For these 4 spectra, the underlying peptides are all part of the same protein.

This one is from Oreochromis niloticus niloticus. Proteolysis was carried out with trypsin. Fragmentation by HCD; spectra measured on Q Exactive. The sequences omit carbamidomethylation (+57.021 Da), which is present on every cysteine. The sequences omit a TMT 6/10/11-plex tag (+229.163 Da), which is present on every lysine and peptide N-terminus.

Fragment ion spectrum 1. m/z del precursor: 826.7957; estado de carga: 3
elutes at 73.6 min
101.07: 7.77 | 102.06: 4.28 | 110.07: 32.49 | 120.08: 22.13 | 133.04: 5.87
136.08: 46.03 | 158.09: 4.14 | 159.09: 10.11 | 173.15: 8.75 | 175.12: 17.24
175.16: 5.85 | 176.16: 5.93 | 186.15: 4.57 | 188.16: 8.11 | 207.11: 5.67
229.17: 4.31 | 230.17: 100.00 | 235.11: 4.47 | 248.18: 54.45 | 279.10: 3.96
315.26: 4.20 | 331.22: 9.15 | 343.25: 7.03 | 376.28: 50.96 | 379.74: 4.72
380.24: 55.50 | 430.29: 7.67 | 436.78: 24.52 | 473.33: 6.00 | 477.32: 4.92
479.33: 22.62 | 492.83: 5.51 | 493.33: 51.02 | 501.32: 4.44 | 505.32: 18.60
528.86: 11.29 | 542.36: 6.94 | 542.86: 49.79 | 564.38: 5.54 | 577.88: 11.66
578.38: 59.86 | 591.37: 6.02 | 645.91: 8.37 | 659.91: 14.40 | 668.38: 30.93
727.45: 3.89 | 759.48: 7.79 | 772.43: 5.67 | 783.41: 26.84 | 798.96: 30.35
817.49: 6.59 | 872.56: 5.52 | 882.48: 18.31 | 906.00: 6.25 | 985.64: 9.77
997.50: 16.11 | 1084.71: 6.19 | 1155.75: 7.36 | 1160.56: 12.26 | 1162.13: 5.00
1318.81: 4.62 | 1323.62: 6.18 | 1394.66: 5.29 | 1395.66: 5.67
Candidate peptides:
1. GKDLLVAYYDVDYEK (confidence 99%)
Matched peaks: [(102.06, "imm(E)"), (136.08, "imm(Y)"), (207.11, "int AY-CO"), (230.17, "intact tag"), (235.11, "int AY"), (279.10, "int YD"), (376.28, "y1"), (380.24, "b3++"), (436.78, "b4++"), (493.33, "b5++"), (505.32, "y2"), (542.86, "b6++"), (578.38, "b7++"), (659.91, "b8++"), (668.38, "y3"), (759.48, "b3"), (783.41, "y4"), (798.96, "b10++"), (872.56, "b4"), (882.48, "y5"), (906.00, "b12++"), (985.64, "b5"), (997.50, "y6"), (1084.71, "b6"), (1155.75, "b7"), (1160.56, "y7"), (1318.81, "b8"), (1323.62, "y8"), (1394.66, "y9"), (1395.66, "y9 isotope")]

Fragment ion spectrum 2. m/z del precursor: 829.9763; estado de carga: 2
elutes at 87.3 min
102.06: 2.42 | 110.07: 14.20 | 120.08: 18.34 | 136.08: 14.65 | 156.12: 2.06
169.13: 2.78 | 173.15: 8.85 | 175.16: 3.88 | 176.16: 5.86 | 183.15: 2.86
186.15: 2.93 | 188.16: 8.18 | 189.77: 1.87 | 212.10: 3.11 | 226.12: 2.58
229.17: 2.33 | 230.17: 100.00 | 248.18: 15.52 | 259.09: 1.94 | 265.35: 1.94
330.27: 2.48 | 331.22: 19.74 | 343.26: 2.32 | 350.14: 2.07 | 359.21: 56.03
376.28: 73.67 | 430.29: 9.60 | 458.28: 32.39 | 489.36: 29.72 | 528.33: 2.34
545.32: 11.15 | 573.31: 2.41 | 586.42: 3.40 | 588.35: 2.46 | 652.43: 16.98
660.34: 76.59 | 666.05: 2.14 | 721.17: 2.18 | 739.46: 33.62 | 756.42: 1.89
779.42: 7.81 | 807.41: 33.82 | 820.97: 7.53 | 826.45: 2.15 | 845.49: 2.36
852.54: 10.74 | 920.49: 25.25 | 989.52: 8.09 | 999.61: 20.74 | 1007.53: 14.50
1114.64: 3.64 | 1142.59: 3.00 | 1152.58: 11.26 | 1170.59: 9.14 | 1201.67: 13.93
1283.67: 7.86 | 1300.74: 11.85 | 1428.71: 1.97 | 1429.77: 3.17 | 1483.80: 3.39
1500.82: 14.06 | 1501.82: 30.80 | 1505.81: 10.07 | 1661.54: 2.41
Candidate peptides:
1. EVSDFLSYLK (confidence 99%)
Matched peaks: [(102.06, "imm(E)"), (120.08, "imm(F)"), (136.08, "imm(Y)"), (230.17, "intact tag"), (331.22, "a1"), (350.14, "int SDF"), (359.21, "b1"), (376.28, "y1"), (430.29, "a2"), (458.28, "b2"), (489.36, "y2"), (545.32, "b3"), (652.43, "y3"), (660.34, "b4"), (739.46, "y4"), (779.42, "a5"), (807.41, "b5"), (820.97, "prec-H2O++"), (852.54, "y5"), (920.49, "b6"), (989.52, "b7-H2O"), (999.61, "y6"), (1007.53, "b7"), (1114.64, "y7"), (1142.59, "a8"), (1152.58, "b8-H2O"), (1170.59, "b8"), (1201.67, "y8"), (1283.67, "b9"), (1300.74, "y9")]

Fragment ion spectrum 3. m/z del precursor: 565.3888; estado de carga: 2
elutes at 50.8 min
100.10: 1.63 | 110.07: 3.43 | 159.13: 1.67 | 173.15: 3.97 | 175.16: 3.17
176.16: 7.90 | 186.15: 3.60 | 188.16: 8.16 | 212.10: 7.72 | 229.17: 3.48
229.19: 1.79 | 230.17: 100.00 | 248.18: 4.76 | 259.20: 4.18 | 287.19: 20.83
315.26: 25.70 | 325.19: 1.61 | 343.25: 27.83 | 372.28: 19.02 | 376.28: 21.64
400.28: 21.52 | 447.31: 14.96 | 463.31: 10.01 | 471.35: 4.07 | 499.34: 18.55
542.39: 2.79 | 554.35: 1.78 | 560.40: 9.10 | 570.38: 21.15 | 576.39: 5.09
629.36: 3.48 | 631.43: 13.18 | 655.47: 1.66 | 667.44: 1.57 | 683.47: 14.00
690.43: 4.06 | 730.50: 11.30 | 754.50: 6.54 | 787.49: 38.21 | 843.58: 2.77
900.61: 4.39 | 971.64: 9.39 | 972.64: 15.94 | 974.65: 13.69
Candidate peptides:
1. GIVALAK (confidence 99%)
Matched peaks: [(230.17, "intact tag"), (259.20, "a1"), (287.19, "b1"), (372.28, "a2"), (376.28, "y1"), (400.28, "b2"), (447.31, "y2"), (471.35, "a3"), (499.34, "b3"), (542.39, "y3-H2O"), (560.40, "y3"), (570.38, "b4"), (631.43, "y4"), (655.47, "a5"), (683.47, "b5"), (730.50, "y5"), (754.50, "b6"), (843.58, "y6")]

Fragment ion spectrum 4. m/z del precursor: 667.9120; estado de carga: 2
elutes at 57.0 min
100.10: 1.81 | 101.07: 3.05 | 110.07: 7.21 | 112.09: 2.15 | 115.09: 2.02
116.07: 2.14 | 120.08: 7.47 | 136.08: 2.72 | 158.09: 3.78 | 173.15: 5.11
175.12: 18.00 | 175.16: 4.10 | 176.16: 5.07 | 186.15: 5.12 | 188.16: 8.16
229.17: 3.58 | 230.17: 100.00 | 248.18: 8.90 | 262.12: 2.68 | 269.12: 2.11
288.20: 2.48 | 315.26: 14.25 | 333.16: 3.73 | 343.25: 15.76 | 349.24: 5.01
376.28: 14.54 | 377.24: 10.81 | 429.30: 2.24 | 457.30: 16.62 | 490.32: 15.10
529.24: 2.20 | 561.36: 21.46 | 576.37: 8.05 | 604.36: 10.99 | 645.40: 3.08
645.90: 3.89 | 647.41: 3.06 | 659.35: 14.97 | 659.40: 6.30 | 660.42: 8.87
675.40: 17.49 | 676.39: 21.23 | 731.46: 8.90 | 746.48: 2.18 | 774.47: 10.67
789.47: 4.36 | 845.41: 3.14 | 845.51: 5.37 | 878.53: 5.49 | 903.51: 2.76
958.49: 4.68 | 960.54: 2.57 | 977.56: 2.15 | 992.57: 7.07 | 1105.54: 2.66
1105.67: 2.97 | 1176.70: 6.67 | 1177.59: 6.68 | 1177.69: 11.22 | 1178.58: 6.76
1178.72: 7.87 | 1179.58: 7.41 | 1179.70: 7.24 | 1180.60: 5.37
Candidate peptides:
1. LNFAVANK (confidence 99%)
Matched peaks: [(120.08, "imm(F)"), (230.17, "intact tag"), (315.26, "a1"), (333.16, "int NFA"), (343.25, "b1"), (376.28, "y1"), (429.30, "a2"), (457.30, "b2"), (490.32, "y2"), (561.36, "y3"), (576.37, "a3"), (604.36, "b3"), (647.41, "a4"), (659.40, "prec-NH3++"), (660.42, "y4"), (675.40, "b4"), (731.46, "y5"), (746.48, "a5"), (774.47, "b5"), (845.51, "b6"), (878.53, "y6"), (992.57, "y7")]
Probably co-isolated: FLADINQER, 2+, precursor 667.87. Ions: y1 175.12, y5 659.35, b4 676.39, b5 789.47, y7 845.41, b6 903.51, y8 958.49

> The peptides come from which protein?
Protein disulfide-isomerase (PDIA3, A0A669EG24).

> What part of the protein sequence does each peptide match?
GIVALAK (75-81), GKDLLVAYYDVDYEK (256-270), LNFAVANK (296-303), EVSDFLSYLK (470-479).

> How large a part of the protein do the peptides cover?
40 of 502 residues covered (8%).